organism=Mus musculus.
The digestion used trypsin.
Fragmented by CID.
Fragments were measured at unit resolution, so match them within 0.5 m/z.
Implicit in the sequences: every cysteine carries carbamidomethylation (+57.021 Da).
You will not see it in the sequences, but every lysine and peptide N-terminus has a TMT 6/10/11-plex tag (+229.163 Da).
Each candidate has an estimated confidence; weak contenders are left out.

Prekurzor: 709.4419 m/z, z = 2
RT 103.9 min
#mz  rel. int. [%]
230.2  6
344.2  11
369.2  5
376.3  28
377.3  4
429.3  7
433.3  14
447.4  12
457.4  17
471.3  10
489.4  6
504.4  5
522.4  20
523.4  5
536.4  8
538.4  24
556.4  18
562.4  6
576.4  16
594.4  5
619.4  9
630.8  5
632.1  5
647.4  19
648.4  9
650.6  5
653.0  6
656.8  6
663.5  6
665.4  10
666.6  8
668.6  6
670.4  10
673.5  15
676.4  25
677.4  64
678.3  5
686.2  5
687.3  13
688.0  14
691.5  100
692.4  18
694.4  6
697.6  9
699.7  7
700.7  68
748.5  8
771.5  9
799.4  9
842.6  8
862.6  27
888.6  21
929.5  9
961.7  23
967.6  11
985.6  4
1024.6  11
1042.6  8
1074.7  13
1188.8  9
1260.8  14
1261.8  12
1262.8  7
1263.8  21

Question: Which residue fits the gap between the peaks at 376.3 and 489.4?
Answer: The peaks are 113.1 apart, matching leucine or isoleucine (L/I) with residue mass 113.1.

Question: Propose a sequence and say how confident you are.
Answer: NLVNTASLK (very high, 99%)

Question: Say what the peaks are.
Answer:
b1: 344.2
y1: 376.3
y1 M+1: 377.3
a2: 429.3
b2: 457.4
y2-H2O: 471.3
y2: 489.4
b3-H2O: 538.4
b3: 556.4
y3: 576.4
y4: 647.4
y4 M+1: 648.4
b4: 670.4
precursor-H2O^2: 700.7
y5: 748.5
b5: 771.5
b6: 842.6
y6: 862.6
b7: 929.5
y7: 961.7
b8-H2O: 1024.6
b8: 1042.6
y8: 1074.7

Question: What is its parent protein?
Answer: Prostaglandin G/H synthase 1 (Ptgs1, P22437), residues 559 to 567.